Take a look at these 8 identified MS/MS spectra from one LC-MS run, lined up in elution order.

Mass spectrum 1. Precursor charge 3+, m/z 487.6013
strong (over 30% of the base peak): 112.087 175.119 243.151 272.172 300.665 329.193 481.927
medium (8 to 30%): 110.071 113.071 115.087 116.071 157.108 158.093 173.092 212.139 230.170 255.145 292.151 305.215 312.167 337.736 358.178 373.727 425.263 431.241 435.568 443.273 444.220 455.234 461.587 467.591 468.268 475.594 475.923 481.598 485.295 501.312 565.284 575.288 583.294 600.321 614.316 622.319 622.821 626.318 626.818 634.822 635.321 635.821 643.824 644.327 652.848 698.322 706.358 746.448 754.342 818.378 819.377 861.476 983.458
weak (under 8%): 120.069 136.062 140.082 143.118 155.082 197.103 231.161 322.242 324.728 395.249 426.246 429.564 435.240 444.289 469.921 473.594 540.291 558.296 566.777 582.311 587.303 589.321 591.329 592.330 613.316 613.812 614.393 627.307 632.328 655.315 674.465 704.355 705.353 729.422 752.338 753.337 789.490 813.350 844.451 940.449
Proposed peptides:
#1 [+304.2071]-RGLDDDRGPR, probability 0.99
Fragment assignments:
y1 175.119
y2 272.172
y3 329.193
y4 485.295
y4++ 243.151
y5 600.321
y5++ 300.665
y6++ 358.178
b1++ 231.161
b4 746.448
b4++ 373.727
b5 861.476
b5++ 431.241
y1-H2O 157.108
y1-NH3 158.093
y2-NH3 255.145
y3-NH3 312.167
y4-NH3 468.268
y5-H2O 582.311
y5-NH3 583.294
y5-NH3++ 292.151
y6-NH3 698.322
y7-NH3 813.350
y9-NH3 983.458
b2-NH3 501.312
b3-NH3 614.393
b4-NH3 729.422
b5-NH3 844.451
b7-NH3++ 558.296
p-H2O+++ 481.598
p-NH3+++ 481.927
internal GP 155.082
Imm-R-NH3 112.087
tag ion 305.215

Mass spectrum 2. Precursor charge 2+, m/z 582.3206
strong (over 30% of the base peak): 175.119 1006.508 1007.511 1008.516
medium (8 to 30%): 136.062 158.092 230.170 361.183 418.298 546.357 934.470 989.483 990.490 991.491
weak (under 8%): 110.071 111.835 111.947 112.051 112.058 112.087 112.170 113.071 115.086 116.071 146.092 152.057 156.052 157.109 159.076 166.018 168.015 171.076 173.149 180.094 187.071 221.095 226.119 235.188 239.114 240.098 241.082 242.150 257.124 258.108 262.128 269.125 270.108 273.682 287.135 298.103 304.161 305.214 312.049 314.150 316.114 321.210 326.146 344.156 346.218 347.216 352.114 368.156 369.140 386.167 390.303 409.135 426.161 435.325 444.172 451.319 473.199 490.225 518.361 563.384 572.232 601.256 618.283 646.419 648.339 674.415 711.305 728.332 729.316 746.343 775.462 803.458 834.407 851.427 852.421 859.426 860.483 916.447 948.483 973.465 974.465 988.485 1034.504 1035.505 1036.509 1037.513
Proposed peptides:
#1 [+304.2071]-LQQEGER, probability 0.99
Fragment assignments:
y1 175.119
y2 304.161
y3 361.183
y4 490.225
y5 618.283
y6 746.343
b1 418.298
b2 546.357
b3 674.415
b4 803.458
b5 860.483
y1-H2O 157.109
y1-NH3 158.092
y2-NH3 287.135
y3-NH3 344.156
y4-NH3 473.199
y5-NH3 601.256
y6-H2O 728.332
y6-NH3 729.316
a1 390.303
a2 518.361
a3 646.419
a4 775.462
internal EGE-H2O 298.103
internal EGE 316.114
internal QQE-H2O 368.156
internal QQE 386.167
internal QEGE 444.172
Imm-R-NH3 112.087
tag ion 305.214

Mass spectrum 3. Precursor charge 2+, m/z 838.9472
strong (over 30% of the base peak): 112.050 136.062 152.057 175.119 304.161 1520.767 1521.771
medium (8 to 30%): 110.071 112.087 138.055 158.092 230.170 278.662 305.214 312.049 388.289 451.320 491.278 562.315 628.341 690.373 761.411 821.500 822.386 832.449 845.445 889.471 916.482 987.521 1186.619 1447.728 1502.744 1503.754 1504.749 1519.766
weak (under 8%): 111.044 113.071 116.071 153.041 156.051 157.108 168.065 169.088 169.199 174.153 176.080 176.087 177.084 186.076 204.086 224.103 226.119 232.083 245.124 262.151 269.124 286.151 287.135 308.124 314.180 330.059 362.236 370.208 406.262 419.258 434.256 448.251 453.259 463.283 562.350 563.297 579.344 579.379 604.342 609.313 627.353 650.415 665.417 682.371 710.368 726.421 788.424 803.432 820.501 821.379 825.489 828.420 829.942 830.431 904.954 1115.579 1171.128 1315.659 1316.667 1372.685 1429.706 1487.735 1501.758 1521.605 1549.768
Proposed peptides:
#1 [+304.2071]-GEAQAAGPSGVSVSR, probability 0.99
Fragment assignments:
y1 175.119
y2 262.151
y4 448.251
y6 604.342
y8 788.424
y9 845.445
y10 916.482
y11 987.521
y12 1115.579
y13 1186.619
y14 1315.659
b1 362.236
b2 491.278
b3 562.315
b4 690.373
b5 761.411
b6 832.449
b7 889.471
b12 1316.667
y1-H2O 157.108
y1-NH3 158.092
y2-NH3 245.124
y9-NH3 828.420
a2 463.283
p-H2O++ 829.942
p-NH3++ 830.431
internal AGP 226.119
Imm-R-NH3 112.087
tag ion 305.214

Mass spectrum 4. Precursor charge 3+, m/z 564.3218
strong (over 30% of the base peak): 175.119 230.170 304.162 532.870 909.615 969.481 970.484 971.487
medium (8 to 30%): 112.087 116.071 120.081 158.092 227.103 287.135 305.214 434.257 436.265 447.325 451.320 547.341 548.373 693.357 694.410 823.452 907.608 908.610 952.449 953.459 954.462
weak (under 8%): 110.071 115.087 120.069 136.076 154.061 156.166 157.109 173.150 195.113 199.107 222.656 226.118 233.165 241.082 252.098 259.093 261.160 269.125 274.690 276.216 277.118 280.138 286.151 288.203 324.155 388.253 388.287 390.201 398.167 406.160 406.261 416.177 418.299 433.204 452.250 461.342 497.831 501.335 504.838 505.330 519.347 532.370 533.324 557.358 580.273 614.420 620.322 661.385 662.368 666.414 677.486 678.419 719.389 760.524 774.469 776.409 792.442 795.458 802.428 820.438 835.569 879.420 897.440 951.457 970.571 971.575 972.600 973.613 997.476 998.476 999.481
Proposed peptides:
#1 [+304.2071]-LDEGTPPEPK[+304.2071], probability 0.90
Fragment assignments:
y1 451.320
y2 548.373
y2++ 274.690
y4 774.469
y5++ 436.265
b1 418.299
b2 533.324
b3 662.368
b4 719.389
b5 820.438
b5-H2O 802.428
a2 505.330
a5 792.442
tag ion 305.214

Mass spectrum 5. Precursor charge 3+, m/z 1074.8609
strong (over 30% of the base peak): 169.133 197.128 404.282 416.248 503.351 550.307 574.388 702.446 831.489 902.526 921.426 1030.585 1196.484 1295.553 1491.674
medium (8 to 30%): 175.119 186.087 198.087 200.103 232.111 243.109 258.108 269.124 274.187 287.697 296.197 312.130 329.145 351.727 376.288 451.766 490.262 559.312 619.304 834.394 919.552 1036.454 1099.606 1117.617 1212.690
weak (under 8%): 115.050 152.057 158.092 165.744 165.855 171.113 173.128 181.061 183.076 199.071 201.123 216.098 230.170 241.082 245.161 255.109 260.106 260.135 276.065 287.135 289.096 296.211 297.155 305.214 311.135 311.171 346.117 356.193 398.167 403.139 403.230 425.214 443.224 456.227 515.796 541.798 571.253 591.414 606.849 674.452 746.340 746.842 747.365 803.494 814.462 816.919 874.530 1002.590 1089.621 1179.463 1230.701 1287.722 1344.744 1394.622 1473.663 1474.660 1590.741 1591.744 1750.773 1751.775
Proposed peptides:
#1 [+304.2071]-VVAQEAQSLGGQC[+57.0215]VPVVC[+57.0215]DSSQESEVR, probability 0.99
Fragment assignments:
y1 175.119
y2 274.187
y3 403.230
y4 490.262
y5 619.304
y6 747.365
y7 834.394
y8 921.426
y9 1036.454
y10 1196.484
y11 1295.553
y12 1394.622
y13 1491.674
y13++ 746.340
y14 1590.741
y15 1750.773
b1 404.282
b2 503.351
b3 574.388
b4 702.446
b5 831.489
b6 902.526
b7 1030.585
b8 1117.617
b9 1230.701
b10 1287.722
b11 1344.744
y1-NH3 158.092
y10-NH3 1179.463
y13-H2O 1473.663
y13-NH3 1474.660
b5-NH3 814.462
b8-H2O 1099.606
b9-H2O 1212.690
a1 376.288
a4 674.452
a5 803.494
a6 874.530
a7 1002.590
a8 1089.621
internal GG 115.050
internal VP-CO 169.133
internal VA 171.113
internal SL-CO 173.128
internal GQ 186.087
internal VP 197.128
internal QS-H2O 198.087
internal AQ 200.103
internal SL 201.123
internal QS 216.098
internal C[+57.0215]V-CO 232.111
internal GGQ 243.109
internal QE 258.108
internal C[+57.0215]V 260.106
internal AQS-H2O 269.124
internal C[+57.0215]D 276.065
internal AQS 287.135
internal QC[+57.0215] 289.096
internal VPV 296.197
internal AQE-H2O 311.135
internal AQE 329.145
internal GQC[+57.0215] 346.117
internal LGGQ 356.193
internal GGQC[+57.0215] 403.139
internal C[+57.0215]VPV 456.227
internal PVVC[+57.0215]D 571.253
tag ion 305.214
y13++ isotope 746.842
y14 isotope 1591.744
y15 isotope 1751.775

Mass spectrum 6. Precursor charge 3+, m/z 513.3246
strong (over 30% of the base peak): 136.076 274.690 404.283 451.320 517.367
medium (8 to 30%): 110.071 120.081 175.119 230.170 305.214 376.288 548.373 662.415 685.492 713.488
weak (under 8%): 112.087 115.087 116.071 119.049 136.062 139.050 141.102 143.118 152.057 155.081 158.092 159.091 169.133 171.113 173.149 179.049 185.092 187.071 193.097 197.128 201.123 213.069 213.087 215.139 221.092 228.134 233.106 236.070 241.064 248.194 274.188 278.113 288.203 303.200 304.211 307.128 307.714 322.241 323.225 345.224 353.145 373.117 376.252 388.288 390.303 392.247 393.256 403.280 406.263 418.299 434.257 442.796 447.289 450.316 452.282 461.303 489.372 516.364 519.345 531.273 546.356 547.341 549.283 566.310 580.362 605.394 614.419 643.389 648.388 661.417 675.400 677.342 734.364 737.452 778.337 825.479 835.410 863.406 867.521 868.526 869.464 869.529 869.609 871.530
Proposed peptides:
#1 [+304.2071]-VLPVYGGPK[+304.2071], probability 0.99
Fragment assignments:
y1 451.320
y2 548.373
y2++ 274.690
y3 605.394
y3++ 303.200
y4 662.415
y5 825.479
b1 404.283
b2 517.367
b3 614.419
b4 713.488
a1 376.288
a2 489.372
a4 685.492
internal GP 155.081
internal PV-CO 169.133
internal YG-CO 193.097
internal PV 197.128
internal YG 221.092
internal YGG 278.113
Imm-Y 136.076
tag ion 305.214

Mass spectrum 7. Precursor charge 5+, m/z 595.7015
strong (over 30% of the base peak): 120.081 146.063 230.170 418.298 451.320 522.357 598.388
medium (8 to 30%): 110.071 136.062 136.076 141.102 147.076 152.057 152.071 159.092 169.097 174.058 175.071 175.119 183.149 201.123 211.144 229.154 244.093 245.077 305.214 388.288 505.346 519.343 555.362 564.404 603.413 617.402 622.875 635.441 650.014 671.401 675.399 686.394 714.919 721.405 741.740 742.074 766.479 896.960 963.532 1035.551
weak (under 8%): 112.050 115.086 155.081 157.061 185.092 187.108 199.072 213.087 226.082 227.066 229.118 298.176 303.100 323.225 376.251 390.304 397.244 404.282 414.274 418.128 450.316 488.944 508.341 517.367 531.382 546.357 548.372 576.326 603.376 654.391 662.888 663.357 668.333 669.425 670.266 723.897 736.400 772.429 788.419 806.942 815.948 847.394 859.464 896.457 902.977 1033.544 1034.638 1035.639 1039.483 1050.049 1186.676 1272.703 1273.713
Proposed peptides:
#1 [+42.0106]-MEDLDQSPLVSSSDSPPRPQPAFK[+304.2071], probability 0.99
Fragment assignments:
y1 451.320
y2 598.388
y3 669.425
y4 766.479
y8++ 622.875
y9++ 671.401
y10++ 714.919
y11++ 772.429
y12++ 815.948
y13++ 859.464
y14++ 902.977
b1 174.058
b2 303.100
b3 418.128
y9-NH3++ 662.888
y12-H2O++ 806.942
a1 146.063
internal SPL 298.176
internal SPLV 397.244
internal PPRPQ 576.326
Imm-F 120.081
tag ion 305.214

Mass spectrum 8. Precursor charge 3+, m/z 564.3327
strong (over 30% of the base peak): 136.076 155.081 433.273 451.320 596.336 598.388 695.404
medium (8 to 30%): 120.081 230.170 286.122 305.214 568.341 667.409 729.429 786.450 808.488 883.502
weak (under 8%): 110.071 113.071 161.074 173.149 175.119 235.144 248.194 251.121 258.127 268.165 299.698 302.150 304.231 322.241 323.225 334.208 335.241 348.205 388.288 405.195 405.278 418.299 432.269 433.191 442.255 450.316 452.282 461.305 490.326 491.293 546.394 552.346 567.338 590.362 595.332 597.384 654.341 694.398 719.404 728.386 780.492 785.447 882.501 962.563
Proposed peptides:
#1 [+304.2071]-QYVIPGMFK[+304.2071], probability 0.99
Fragment assignments:
y1 451.320
y2 598.388
y2++ 299.698
y3 729.429
y4 786.450
y5 883.502
y5++ 442.255
b1 433.273
b2 596.336
b3 695.404
b4 808.488
b6 962.563
a1 405.278
a2 568.341
a3 667.409
a4 780.492
internal PG 155.081
internal IPG 268.165
internal PGM 286.122
internal PGMF 433.191
Imm-F 120.081
Imm-Y 136.076
tag ion 305.214

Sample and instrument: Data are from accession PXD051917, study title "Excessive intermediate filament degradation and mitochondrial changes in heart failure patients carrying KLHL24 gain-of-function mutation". Material from Homo sapiens was analysed. Peptides were produced with trypsin as the protease. Spectra were acquired by HCD fragmentation; the instrument was Orbitrap Exploris 480.